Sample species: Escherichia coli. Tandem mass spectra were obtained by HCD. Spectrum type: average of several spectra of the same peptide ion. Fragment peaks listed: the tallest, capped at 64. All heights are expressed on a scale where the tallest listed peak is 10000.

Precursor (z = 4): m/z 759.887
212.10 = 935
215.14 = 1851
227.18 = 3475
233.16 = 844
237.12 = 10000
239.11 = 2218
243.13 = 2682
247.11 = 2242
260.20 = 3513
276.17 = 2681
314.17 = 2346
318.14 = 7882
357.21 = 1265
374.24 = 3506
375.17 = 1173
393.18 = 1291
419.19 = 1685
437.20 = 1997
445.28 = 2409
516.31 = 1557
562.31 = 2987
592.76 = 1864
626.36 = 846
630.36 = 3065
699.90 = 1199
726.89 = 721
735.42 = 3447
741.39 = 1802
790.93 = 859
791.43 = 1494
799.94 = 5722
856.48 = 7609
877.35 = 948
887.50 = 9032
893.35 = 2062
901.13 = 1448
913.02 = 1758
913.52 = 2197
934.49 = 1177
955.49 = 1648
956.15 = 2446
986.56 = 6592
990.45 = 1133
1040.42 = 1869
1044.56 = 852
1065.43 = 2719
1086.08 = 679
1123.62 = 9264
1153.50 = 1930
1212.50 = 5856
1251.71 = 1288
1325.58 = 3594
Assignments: y2 = 260.20, y3 = 374.24, y4 = 445.28, y5 = 516.31, y6 = 630.36, y8 = 887.50, y9 = 986.56, y10 = 1123.62, y10++ = 562.31, y11 = 1251.71, y11++ = 626.36, y12++ = 699.90, y13++ = 735.42, y14++ = 799.94, y15++ = 856.48, y16++ = 913.02, y23+++ = 901.13, y24+++ = 955.49, b4 = 437.20, b9 = 1065.43, b10 = 1212.50, b11 = 1325.58, y3-NH3 = 357.21, y7-H2O = 741.39, y14-H2O++ = 790.93, y14-NH3++ = 791.43, b3-H2O = 318.14, b4-H2O = 419.19, int. IE-CO = 215.14, int. II = 227.18, int. TH = 239.11, int. IE = 243.13, int. FK = 276.17, int. IEA = 314.17, int. YTQ-H2O = 375.17, int. YTQ = 393.18, y16++ iso1 = 913.52
Top hit: ATYTQTHM(ox)DFIIEAFKHVKENAANIK 0.99
Chemical formula: C136H210N36O41S
Share of listed intensity explained: 80%
Species: Escherichia coli
Order not shown by the fragments: A1-T2, Q5-D9, K19-E20, I25-K26